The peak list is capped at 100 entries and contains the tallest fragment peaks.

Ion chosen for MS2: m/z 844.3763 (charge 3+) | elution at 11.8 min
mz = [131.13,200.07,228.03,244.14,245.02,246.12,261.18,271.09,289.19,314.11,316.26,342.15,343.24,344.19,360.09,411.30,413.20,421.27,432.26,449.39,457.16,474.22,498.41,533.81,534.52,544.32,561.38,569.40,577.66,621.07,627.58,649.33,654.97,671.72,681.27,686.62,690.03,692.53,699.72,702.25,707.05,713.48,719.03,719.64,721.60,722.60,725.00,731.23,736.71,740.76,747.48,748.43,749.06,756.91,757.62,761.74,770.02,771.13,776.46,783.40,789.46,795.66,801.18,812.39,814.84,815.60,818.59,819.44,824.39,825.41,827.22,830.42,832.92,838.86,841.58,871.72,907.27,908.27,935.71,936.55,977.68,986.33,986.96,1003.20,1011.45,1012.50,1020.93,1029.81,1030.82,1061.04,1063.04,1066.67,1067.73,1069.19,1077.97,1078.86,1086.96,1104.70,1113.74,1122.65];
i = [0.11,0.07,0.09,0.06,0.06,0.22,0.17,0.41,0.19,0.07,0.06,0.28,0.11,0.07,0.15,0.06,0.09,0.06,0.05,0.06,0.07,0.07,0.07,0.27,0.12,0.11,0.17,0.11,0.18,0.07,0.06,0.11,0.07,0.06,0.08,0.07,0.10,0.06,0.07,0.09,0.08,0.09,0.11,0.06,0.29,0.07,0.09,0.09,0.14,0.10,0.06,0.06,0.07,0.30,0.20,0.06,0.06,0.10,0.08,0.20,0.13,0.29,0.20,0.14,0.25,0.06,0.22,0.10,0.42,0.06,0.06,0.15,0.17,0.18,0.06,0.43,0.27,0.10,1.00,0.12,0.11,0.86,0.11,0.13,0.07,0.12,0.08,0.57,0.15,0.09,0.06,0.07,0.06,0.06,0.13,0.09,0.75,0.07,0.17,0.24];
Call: (carb)-SGTANSTGANDAGSGSSPGASGKGHEAR - 80%
Precursor neutral mass: 2530.107 Da
Labelled peaks:
131.13,b1
246.12,y2
261.18,a3
271.09,b3-18
289.19,b3
342.15,b4-18
360.09,b4
421.27,y8^2
474.22,b5
533.81,y11^2
544.32,b6-17
561.38,b6
569.40,y5
649.33,y14^2
690.03,b16^2
702.25,b8-17
721.60,y16^2
756.91,y17^2
814.84,y18^2
824.39,y8-17
825.41,y8-17+i
841.58,y8
871.72,y19^2
907.27,y20^2
935.71,y21^2
986.33,y22^2
1029.81,y23^2
1066.67,y11
1067.73,y11+i
1086.96,y24^2

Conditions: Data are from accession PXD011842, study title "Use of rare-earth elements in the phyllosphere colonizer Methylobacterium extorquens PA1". organism=Methylorubrum extorquens PA1. The sample: strain: PA1; material: bacterial cells. Peptides were generated by digestion with trypsin. For these measurements the instrument was Orbitrap Fusion and fragmentation was done by HCD. Low-resolution MS/MS; allow 0.5 m/z on fragment masses.